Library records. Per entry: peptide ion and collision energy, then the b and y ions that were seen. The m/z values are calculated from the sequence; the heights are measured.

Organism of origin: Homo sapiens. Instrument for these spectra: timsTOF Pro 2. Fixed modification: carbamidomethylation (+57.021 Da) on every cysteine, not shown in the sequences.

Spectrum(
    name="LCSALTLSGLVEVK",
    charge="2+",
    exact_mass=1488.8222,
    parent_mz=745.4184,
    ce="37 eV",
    mz=[644.398,474.292,646.323,274.122,361.154,945.562,432.191,1216.715,731.430,844.514,1129.683,1376.745,587.376,903.460,375.224,545.275,1058.646],
    intensity=[1000,750,700,663,638,587,575,562,550,525,500,438,337,337,262,137,137],
    ann=["y6","y4","b6","b2","b3","y9","b4","y12","y7","y8","y11","y13","y5","b9","y3","b5","y10"]
)

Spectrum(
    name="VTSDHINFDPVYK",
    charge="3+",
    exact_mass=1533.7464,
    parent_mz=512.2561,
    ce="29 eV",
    mz=[667.822,566.793,1126.516,506.297,310.176,540.241,1247.605,914.437,882.436,621.324],
    intensity=[1000,737,646,636,616,485,283,252,222,212],
    ann=["y11++","y9++","b10","y4","y2","b5","y10","b8","y7","y5"]
)

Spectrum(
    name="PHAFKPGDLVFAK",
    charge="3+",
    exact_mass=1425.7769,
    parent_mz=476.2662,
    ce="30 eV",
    mz=[482.256,453.224,846.472,365.218,423.740,235.119,963.505,425.714,464.287,306.156,577.371,749.419,735.394,581.319,605.324,974.567,1121.635],
    intensity=[1000,914,914,900,814,757,714,643,643,386,386,357,343,157,157,143,143],
    ann=["b9++","b4","y8","y3","y8++","b2","b9","b8++","y4","b3","y5","y7","b7","b5","b11++","y9","y10"]
)

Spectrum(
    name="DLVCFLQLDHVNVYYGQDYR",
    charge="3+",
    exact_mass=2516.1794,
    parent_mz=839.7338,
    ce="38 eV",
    mz=[581.268,968.967,707.331,488.217,801.353,338.182,964.416,821.386,1145.042,1015.492,941.958,1177.527,1528.682,1095.507],
    intensity=[1000,1000,803,758,758,727,591,439,333,197,182,182,167,151],
    ann=["y4","b16++","y11++","b4","y6","y2","y7","y13++","y18++","y16++","y15++","y9","y12","y17++"]
)

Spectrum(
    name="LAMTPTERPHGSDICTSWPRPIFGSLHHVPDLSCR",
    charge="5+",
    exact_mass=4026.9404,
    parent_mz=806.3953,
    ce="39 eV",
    mz=[316.169,747.345,492.240,983.473,1398.173,535.266,1147.544,1261.613,417.217,650.293,423.711,560.769,846.414,1233.616,1354.657,617.311,867.941,1375.668,994.518],
    intensity=[1000,948,874,763,674,422,370,370,348,348,333,326,326,267,200,170,170,89,81],
    ann=["b3","y6","y8++","y8","b25++","y4","b20++","y21++","b4","y5","y7++","y9++","y7","y10","b24++","y10++","y15++","y23++","y17++"]
)